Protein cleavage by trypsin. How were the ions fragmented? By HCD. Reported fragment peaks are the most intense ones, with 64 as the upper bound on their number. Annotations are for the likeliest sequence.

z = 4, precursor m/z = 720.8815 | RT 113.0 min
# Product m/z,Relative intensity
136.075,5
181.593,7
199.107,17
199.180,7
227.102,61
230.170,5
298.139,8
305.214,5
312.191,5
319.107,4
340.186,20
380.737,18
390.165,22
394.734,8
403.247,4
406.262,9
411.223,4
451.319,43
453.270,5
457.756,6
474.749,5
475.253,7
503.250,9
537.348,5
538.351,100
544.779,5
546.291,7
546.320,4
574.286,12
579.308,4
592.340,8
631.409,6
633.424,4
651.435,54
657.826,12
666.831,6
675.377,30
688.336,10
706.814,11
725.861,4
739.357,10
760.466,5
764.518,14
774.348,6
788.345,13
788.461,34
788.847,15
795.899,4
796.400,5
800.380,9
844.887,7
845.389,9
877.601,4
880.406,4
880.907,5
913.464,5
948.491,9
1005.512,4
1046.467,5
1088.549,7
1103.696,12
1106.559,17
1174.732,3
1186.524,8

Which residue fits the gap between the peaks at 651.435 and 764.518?
Gap 113.083: leucine or isoleucine (L/I), residue mass 113.084.

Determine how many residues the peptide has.
It has 19 residues.

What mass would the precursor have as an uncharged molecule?
The m/z less the proton mass (1.00728), all multiplied by 4, is 2879.497 Da.

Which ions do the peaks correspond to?
y1 +K[TMTpro]: 451.319
y2 +S: 538.351
y3 +L: 651.435
y4 +I: 764.518
y5 +I: 877.601
y7 +PE: 1103.696
y8 +A: 1174.732
b1 +[TMTpro]-T: 406.262
b2 +W: 592.340
b5 +T[Phospho]LC[Carbamidomethyl]: 1046.467
y3-H2O: 633.424
b3-H3PO4: 675.377
b4-H3PO4: 788.461
b5-H3PO4: 948.491
b6-H3PO4: 1005.512
b7-H3PO4: 1106.559
b7-H2O: 1186.524
int. TP: 199.107
int. PE: 227.102
int. APE: 298.139
int. C[Carbamidomethyl]GT: 319.107
int. PEI: 340.186
int. PEY: 390.165
int. LAPE: 411.223
int. PEII: 453.270
int. PEYL: 503.250
int. PEYLA: 574.286
immonium Y: 136.075
tag ion: 305.214

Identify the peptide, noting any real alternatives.
1) [TMTpro]-TWT[Phospho]LC[Carbamidomethyl]GTPEYLAPEIILSK[TMTpro] | near certain, 99%

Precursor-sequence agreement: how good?
-2.5 ppm, based on a calculated m/z of 720.8833.

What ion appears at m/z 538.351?
m/z 538.351 = y2; the last 2 residues (SK), charge 1+.

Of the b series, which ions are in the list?
b1, b2 and b5.

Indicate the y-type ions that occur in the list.
y1, y2, y3, y4, y5, y7 and y8.